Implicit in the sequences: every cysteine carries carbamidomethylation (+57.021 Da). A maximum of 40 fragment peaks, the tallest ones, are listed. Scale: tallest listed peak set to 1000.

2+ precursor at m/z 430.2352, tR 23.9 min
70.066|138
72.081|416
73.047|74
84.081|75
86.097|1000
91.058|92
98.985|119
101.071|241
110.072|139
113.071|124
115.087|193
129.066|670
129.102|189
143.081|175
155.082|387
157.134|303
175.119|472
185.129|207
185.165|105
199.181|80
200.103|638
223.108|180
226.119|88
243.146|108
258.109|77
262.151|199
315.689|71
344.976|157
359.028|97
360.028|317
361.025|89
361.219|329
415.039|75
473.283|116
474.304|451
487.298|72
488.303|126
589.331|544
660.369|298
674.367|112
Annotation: 175.119 (y1), 262.151 (y2), 361.219 (y3), 474.304 (y4), 589.331 (y5), 660.369 (y6), 129.066 (b2), 200.103 (b3), 101.071 (a2), 115.087 (int(AA-CO)), 143.081 (int(AA)), 258.109 (int(AAD)), 72.081 (immonium V), 86.097 (immonium L/I)
Potential peptides:
#1 AGAADLVSR	0.99
Modified residues: none; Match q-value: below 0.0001; Source protein: DUF962 domain-containing protein (FRAAL1897, Q0RPI4); Residues: 100-108; Precursor neutral mass: 858.456 Da; Residues the ladder does not order: A1-G2

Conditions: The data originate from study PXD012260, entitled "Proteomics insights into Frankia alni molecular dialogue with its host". The origin of the sample is Frankia alni ACN14a. The sample: strain: ACN14a. The proteins underwent trypsin digestion. Acquisition instrument: Q Exactive.